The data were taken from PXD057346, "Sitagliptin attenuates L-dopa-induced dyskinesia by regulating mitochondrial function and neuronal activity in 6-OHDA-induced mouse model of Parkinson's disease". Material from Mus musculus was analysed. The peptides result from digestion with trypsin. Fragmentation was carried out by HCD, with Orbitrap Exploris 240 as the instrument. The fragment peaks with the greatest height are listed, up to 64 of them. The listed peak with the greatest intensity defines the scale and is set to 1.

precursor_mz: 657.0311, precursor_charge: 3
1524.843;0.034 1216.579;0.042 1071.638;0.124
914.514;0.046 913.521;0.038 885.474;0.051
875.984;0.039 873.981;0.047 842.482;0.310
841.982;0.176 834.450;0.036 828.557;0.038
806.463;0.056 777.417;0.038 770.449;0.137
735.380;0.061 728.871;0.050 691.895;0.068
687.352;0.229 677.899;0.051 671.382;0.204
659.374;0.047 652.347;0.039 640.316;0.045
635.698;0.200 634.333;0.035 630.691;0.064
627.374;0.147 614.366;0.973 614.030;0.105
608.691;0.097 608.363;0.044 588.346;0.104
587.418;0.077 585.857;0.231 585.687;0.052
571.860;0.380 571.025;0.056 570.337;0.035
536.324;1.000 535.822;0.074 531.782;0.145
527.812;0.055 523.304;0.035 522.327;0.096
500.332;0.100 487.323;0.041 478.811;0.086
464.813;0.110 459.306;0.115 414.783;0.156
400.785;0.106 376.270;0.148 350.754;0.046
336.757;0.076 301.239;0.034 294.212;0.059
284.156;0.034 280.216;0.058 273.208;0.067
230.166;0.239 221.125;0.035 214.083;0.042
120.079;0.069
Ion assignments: 230.166 is cleaved tag; 294.212 is b1²⁺; 350.754 is b2²⁺; 376.270 is y1; 414.783 is b3²⁺; 459.306 is y2-CH4SO; 478.811 is b4²⁺; 523.304 is y2; 527.812 is b5-NH3²⁺; 536.324 is b5²⁺; 585.857 is b6²⁺; 587.418 is b1; 588.346 is y3-CH4SO; 634.333 is y3-H2O; 635.698 is parent-CH4SO³⁺; 652.347 is y3; 659.374 is b7²⁺; 735.380 is y4-CH4SO; 828.557 is b3; 834.450 is y5-CH4SO; 1071.638 is b5
Candidates:
  [+229.1629]-K[+229.1629]LQQDVM[+15.9949]EM[+15.9949]K[+229.1629]: 0.99
Mods: a TMT 6/10/11-plex tag on the N-terminus, a TMT 6/10/11-plex tag on K1, oxidation on M7, oxidation on M9 and a TMT 6/10/11-plex tag on K10; Chemical formula: C76[13C]12H152N17[15N]3O25S2; Theoretical neutral mass: 1968.0993 Da; Precursor mass error: -14.1 ppm; Explained intensity: 38%; Protein match: Kinesin-like protein KIF21A (Kif21a, Q9QXL2); Precursor neutral mass: 1968.071 Da